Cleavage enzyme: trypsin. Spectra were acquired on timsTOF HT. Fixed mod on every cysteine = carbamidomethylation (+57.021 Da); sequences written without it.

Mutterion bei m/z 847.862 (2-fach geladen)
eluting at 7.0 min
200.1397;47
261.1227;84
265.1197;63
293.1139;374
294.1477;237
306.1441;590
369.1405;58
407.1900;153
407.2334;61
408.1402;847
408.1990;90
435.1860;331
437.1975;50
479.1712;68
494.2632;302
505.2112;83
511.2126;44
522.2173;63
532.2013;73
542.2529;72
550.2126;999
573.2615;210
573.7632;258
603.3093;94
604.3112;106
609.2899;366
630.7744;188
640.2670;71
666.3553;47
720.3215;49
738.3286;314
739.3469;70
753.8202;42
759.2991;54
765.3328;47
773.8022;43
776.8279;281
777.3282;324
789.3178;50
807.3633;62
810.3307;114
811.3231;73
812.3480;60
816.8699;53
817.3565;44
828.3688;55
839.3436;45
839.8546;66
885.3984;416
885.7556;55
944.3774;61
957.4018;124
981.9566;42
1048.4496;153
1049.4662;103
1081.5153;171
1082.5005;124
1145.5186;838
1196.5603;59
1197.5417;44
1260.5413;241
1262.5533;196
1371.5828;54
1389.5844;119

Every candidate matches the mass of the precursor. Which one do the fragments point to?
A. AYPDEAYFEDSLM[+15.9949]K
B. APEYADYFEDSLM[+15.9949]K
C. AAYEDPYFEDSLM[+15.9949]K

C, i.e. AAYEDPYFEDSLM[+15.9949]K.

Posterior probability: 99%
Annotation:
| m/z | ion |
|---|---|
| 261.1227 | int PY |
| 265.1197 | int YE-28 |
| 293.1139 | int YE |
| 294.1477 | y2 |
| 306.1441 | b3 |
| 407.1900 | a4 |
| 407.2334 | y3 |
| 408.1402 | int YED |
| 435.1860 | b4 |
| 494.2632 | y4 |
| 522.2173 | a5 |
| 532.2013 | b5-18 |
| 550.2126 | b5 |
| 573.2615 | y9^2 |
| 573.7632 | y9^2 iso1 |
| 609.2899 | y5 |
| 630.7744 | y10^2 |
| 720.3215 | y6-18 |
| 738.3286 | y6 |
| 776.8279 | y12^2 |
| 777.3282 | y12^2 iso1 |
| 810.3307 | b7 |
| 812.3480 | y13^2 |
| 839.3436 | prec-17^2 |
| 885.3984 | y7 |
| 957.4018 | b8 |
| 1081.5153 | y9-64 |
| 1145.5186 | y9 |
| 1260.5413 | y10 |
| 1371.5828 | y11-18 |
| 1389.5844 | y11 |